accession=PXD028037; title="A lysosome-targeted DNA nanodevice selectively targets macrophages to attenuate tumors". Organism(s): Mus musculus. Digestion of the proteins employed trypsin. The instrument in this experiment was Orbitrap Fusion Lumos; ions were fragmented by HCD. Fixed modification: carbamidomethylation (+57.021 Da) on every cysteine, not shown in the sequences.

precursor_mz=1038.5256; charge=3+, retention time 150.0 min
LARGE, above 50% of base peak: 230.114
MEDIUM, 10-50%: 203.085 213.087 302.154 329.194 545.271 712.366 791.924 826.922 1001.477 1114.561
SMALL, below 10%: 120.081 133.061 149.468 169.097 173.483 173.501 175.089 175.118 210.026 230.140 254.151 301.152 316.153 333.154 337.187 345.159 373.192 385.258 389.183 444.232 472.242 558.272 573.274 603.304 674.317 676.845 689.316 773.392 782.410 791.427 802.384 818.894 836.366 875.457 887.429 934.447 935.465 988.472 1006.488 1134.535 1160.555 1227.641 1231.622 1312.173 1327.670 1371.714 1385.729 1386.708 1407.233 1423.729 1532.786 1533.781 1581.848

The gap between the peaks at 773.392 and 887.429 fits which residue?
gap=114.037; residue=asparagine (N); residue mass=114.043

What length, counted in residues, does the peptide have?
Its length is 31 residues.

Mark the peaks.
[(175.118, "y1 +R"), (329.194, "y3 +PG"), (545.271, "y5 +SE"), (674.317, "y6 +E"), (773.392, "y7 +V"), (887.429, "y8 +N"), (1001.477, "y9 +N"), (1114.561, "y10 +I"), (1227.641, "y11 +L"), (1385.729, "y13 +GT"), (1581.848, "y15 +PV"), (791.427, "y15 2+"), (203.085, "b2 +MA"), (302.154, "b3 +V"), (373.192, "b4 +A"), (444.232, "b5 +A"), (1532.786, "b16"), (782.410, "y15-H2O 2+"), (935.465, "b20-NH3 2+"), (175.089, "a2"), (254.151, "int PVG"), (316.153, "int VES"), (791.924, "y15 2+ isotope"), (1533.781, "b16 isotope")]

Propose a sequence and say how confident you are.
MAVAAQEGDAHPLGALPVGTLINNVESEPGR
Confidence: 0.98

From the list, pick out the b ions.
b2, b3, b4, b5 and b16.